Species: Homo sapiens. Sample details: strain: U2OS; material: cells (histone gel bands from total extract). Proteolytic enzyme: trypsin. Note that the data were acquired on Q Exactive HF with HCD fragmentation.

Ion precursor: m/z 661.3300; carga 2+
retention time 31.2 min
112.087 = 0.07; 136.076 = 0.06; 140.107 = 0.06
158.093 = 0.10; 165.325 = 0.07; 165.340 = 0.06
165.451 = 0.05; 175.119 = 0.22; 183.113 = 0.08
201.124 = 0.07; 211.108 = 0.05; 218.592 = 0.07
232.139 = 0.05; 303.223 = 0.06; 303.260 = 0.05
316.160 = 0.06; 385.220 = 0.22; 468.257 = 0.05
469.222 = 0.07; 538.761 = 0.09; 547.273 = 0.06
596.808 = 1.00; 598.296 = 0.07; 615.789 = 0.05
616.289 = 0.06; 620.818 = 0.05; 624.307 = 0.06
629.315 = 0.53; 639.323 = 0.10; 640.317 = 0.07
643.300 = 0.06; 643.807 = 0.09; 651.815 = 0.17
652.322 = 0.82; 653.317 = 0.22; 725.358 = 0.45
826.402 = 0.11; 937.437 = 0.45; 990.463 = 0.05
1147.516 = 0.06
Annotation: 596.808 -> y10 2+, 652.322 -> prec-H2O 2+, 725.358 -> y6, 937.437 -> y8, 175.119 -> y1, 385.220 -> b3, 826.402 -> b7, 158.093 -> y1-NH3, 538.761 -> y9-NH3 2+, 469.222 -> y8 2+, 112.087 -> imm. R-NH3, 201.124 -> a2, 136.076 -> imm. Y, 624.307 -> y5, 547.273 -> y9 2+, 316.160 -> y3-NH3, 232.139 -> y2, 211.108 -> b2-H2O, 468.257 -> internal VRPD
Top candidate: EVRPDTQYTGR
Assignment confidence: 99%
Elemental formula: C55H88N18O20
Precursor mass error: +2.4 ppm
Bonds covered: 8 of 10
Taxon: Homo sapiens
Measured neutral mass: 1320.645 Da